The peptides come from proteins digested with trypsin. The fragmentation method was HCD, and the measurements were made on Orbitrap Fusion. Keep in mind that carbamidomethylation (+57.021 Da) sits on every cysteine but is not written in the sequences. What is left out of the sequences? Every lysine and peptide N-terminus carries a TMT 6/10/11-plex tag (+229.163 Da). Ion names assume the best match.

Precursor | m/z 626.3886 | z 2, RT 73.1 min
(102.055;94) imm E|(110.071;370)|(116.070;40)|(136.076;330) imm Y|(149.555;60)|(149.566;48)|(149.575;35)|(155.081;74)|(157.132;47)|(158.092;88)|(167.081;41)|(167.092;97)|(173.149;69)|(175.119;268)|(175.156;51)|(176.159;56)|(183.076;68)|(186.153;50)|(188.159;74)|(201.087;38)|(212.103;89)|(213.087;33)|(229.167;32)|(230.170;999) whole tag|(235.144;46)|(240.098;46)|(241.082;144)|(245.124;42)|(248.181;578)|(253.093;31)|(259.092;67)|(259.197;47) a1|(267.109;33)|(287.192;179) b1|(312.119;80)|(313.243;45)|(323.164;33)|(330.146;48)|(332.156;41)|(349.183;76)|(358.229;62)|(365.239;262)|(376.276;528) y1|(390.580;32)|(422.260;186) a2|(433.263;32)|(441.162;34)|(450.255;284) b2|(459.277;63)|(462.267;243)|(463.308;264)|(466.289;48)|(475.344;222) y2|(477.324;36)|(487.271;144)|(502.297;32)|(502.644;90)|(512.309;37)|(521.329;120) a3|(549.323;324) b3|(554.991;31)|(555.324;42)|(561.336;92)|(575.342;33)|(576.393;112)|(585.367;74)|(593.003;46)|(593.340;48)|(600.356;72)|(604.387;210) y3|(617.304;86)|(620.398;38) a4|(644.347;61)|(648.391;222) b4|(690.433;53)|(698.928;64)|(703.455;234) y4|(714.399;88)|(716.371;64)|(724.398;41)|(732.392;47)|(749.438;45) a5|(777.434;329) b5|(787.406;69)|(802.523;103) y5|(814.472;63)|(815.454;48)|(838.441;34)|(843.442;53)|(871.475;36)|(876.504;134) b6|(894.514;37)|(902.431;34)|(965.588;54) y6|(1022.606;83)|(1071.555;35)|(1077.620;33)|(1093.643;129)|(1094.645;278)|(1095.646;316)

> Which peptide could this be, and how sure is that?
GYVVEVK, probability 99%